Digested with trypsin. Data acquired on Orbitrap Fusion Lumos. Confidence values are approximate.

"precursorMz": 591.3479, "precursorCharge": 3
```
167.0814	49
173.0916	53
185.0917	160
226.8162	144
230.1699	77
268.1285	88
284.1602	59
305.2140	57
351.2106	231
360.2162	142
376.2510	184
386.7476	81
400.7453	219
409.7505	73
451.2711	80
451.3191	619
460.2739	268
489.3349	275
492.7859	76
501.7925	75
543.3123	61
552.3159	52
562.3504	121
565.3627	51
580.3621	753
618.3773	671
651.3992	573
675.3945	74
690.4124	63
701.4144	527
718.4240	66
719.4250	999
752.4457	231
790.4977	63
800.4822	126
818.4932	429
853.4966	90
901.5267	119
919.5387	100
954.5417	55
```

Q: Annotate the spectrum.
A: 451.3191 (y1 +K[+304.2071]) | 580.3621 (y2 +E) | 651.3992 (y3 +A) | 752.4457 (y4 +T) | 853.4966 (y5 +T) | 954.5417 (y6 +T) | 376.2510 (b1 +[+304.2071]-A) | 489.3349 (b2 +L) | 618.3773 (b3 +E) | 719.4250 (b4 +T) | 818.4932 (b5 +V) | 919.5387 (b6 +T) | 562.3504 (y2-H2O) | 701.4144 (b4-H2O) | 800.4822 (b5-H2O) | 901.5267 (b6-H2O) | 790.4977 (a5) | 173.0916 (TA internal) | 305.2140 (intact tag)

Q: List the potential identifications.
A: [+304.2071]-ALETVTTTAEK[+304.2071] (99%)

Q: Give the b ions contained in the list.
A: b1, b2, b3, b4, b5 and b6.